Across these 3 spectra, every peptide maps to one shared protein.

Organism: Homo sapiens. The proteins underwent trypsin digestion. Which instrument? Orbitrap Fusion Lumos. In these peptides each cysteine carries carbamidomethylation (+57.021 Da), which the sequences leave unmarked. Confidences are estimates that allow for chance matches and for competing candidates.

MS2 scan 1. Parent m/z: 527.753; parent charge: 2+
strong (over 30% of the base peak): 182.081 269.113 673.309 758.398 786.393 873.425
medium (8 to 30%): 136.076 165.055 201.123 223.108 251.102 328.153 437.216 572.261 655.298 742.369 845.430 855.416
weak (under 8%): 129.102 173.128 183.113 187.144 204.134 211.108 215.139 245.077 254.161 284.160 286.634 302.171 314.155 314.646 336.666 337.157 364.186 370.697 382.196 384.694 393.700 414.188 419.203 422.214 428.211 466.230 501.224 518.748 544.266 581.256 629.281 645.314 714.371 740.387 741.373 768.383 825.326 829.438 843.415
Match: RPCSATISY - very strong, 99%
Annotation: y1 182.08; y2 269.11; y3 382.20; b2 254.16; b3 414.19; b4 501.22; b5 572.26; b5++ 286.63; b6 673.31; b6++ 337.16; b7 786.39; b7++ 393.70; b8 873.43; b8++ 437.22; y2-H2O 251.10; y3-H2O 364.19; b6-H2O 655.30; b6-H2O++ 328.15; b7-H2O 768.38; b7-H2O++ 384.69; b8-H2O 855.42; b8-H2O++ 428.21; a5 544.27; a6 645.31; a7 758.40; a8 845.43; parent-H2O++ 518.75; int. IS-CO 173.13; int. IS-H2O 183.11; int. TI-CO 187.14; int. IS 201.12; int. TI 215.14; int. TIS-H2O 284.16; int. TIS 302.17; imm(Y) 136.08

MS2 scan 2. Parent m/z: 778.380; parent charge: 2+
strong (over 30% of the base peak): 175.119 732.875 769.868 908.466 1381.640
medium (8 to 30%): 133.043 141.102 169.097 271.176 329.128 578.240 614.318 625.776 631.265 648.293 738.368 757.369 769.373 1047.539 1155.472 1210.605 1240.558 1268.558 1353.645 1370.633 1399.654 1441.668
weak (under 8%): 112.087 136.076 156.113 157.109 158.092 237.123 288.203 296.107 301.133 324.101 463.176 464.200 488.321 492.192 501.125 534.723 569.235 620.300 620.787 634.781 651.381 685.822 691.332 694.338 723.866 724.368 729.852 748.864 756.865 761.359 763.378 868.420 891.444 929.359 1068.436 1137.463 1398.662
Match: PACYRPCYSILR - very strong, 99%
Annotation: y1 175.12; y2 288.20; y4 488.32; y5 651.38; y7 908.47; y9++ 614.32; y10++ 694.34; y11++ 729.85; b2 169.10; b3 329.13; b4 492.19; b5 648.29; b8 1068.44; b8++ 534.72; b9 1155.47; b9++ 578.24; b10 1268.56; b10++ 634.78; b11 1381.64; y1-H2O 157.11; y1-NH3 158.09; y2-NH3 271.18; y7-NH3 891.44; y8-NH3 1047.54; y9-NH3 1210.61; y10-NH3 1370.63; y10-NH3++ 685.82; y11-NH3 1441.67; b5-NH3 631.27; b9-H2O 1137.46; b9-H2O++ 569.24; b10-H2O++ 625.78; a2 141.10; a3 301.13; a4 464.20; a5 620.30; a10 1240.56; a11 1353.65; parent-H2O++ 769.37; parent-NH3++ 769.87; int. CY-CO 296.11; int. CY 324.10; imm(R-NH3) 112.09; imm(C(cam)) 133.04; imm(Y) 136.08

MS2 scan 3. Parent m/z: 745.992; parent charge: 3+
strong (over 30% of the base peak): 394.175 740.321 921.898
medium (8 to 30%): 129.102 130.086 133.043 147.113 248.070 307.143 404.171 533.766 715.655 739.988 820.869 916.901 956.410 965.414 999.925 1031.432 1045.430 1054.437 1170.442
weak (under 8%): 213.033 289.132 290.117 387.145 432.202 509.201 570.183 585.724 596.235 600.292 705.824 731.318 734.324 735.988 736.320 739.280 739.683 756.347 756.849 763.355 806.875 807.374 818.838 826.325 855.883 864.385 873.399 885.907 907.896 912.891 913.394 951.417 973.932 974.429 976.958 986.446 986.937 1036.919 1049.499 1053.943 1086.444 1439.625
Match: SCRPVYFRPSCTESDSCK - very strong, 99%
Annotation: y1 147.11; y2 307.14; y3 394.18; y4 509.20; y5 596.24; y7 826.33; y10 1170.44; y10++ 585.72; y13++ 818.84; y15++ 916.90; b2 248.07; b3 404.17; b5 600.29; b6 763.36; b8++ 533.77; b11++ 705.82; b12++ 756.35; b13++ 820.87; b14++ 864.39; b15++ 921.90; b16++ 965.41; b17++ 1045.43; y1-H2O 129.10; y1-NH3 130.09; y2-H2O 289.13; y2-NH3 290.12; y15-H2O++ 907.90; y16-NH3++ 986.45; b3-NH3 387.15; b8-NH3 1049.50; b15-H2O++ 912.89; b15-NH3++ 913.39; b16-H2O++ 956.41; b17-NH3++ 1036.92; parent-H2O+++ 739.99; parent-NH3+++ 740.32; imm(C(cam)) 133.04; b12++ isotope 756.85

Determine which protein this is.
Keratin-associated protein 16-1 (KRTAP16-1, A8MUX0).

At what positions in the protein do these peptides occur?
RPCSATISY (385-393), PACYRPCYSILR (423-434), SCRPVYFRPSCTESDSCK (443-460).

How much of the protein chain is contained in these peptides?
Coverage 8% (39/517 residues).